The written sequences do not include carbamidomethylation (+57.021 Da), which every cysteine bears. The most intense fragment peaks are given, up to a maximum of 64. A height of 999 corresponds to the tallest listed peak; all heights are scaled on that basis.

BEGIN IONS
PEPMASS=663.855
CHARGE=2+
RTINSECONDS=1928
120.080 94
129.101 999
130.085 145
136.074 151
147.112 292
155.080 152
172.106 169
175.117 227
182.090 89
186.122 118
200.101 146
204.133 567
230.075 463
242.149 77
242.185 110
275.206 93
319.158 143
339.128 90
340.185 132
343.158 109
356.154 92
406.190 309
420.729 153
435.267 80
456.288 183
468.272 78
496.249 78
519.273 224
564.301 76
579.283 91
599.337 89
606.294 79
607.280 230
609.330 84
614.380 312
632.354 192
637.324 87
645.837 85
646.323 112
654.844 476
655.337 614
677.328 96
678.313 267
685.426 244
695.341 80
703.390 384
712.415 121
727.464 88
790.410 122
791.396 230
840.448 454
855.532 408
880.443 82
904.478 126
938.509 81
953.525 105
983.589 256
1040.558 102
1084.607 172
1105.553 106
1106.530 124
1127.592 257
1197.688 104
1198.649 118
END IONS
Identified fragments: {"129.10": "y1-H2O", "655.34": "precursor-NH3++", "204.13": "y2", "654.84": "precursor-H2O++", "840.45": "y8", "703.39": "y7", "147.11": "y1", "1127.59": "y11", "607.28": "b6-NH3", "172.11": "a2", "420.73": "y8++", "200.10": "b2", "130.09": "y1-NH3", "319.16": "y3", "1106.53": "b11-NH3", "186.12": "y2-H2O", "1105.55": "b11-H2O", "953.53": "y9", "1040.56": "y10", "356.15": "b4-H2O", "599.34": "y6-NH3", "182.09": "b2-H2O", "606.29": "b6-H2O", "564.30": "y11++"}
Sequence: QASSLHSLIADGK
Probability: 0.99
Also possible: none
Modified residues: none
Calculated monoisotopic mass: 1325.6939 Da
Matched intensity: 49%
Bonds covered: 8 of 12
Order taken from the database: Q1-A2, S7-A10

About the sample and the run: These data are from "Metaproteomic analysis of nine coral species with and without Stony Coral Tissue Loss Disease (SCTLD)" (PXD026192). Recorded for this sample: organism: Meandrina meandrites; material: coral nubbin (tissue with skeleton). Enzyme used for proteolysis: trypsin. Run on Orbitrap Fusion Lumos.